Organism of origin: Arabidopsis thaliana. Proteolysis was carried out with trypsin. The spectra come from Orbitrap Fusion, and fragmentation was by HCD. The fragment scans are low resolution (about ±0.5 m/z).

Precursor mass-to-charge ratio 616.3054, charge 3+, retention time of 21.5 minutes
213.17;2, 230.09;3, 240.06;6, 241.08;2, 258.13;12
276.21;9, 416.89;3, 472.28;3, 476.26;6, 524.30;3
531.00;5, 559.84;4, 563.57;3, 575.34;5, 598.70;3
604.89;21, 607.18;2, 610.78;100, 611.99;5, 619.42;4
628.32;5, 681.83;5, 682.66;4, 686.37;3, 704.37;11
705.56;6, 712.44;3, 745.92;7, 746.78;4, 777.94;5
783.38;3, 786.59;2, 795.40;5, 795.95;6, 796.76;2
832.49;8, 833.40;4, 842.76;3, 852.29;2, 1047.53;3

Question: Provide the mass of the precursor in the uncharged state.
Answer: 1845.894 Da, found by subtracting 1.00728 from the m/z and multiplying the difference by 3.

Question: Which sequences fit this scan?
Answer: QEVKDEASQKEVAEEK (confident)

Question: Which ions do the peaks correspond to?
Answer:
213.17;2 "unknown", 230.09;3 "a_2", 240.06;6 "b_2-H2O", 241.08;2 "unknown", 258.13;12 "b_2"
276.21;9 "y_2", 416.89;3 "unknown", 472.28;3 "unknown", 476.26;6 "y_4", 524.30;3 "y_9 2+"
531.00;5 "unknown", 559.84;4 "y_10 2+", 563.57;3 "unknown", 575.34;5 "y_5", 598.70;3 "unknown"
604.89;21 "unknown", 607.18;2 "unknown", 610.78;100 "precursor-H2O 3+", 611.99;5 "unknown", 619.42;4 "unknown"
628.32;5 "unknown", 681.83;5 "y_12 2+", 682.66;4 "unknown", 686.37;3 "unknown", 704.37;11 "y_6"
705.56;6 "y_6 iso1", 712.44;3 "b_6-NH3", 745.92;7 "y_13 2+", 746.78;4 "unknown", 777.94;5 "unknown"
783.38;3 "b_7-NH3", 786.59;2 "unknown", 795.40;5 "y_14 2+", 795.95;6 "unknown", 796.76;2 "unknown"
832.49;8 "y_7", 833.40;4 "y_7 iso1", 842.76;3 "unknown", 852.29;2 "unknown", 1047.53;3 "y_9"

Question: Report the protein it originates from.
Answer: Patellin-3 (PATL3, Q56Z59), residues 83 to 98; it is shared, with other genes numbering 2.

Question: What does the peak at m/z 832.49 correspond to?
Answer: The ion at m/z 832.49 is y_7, corresponding to the last 7 residues (KEVAEEK), charge 1+.

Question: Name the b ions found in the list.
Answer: b2.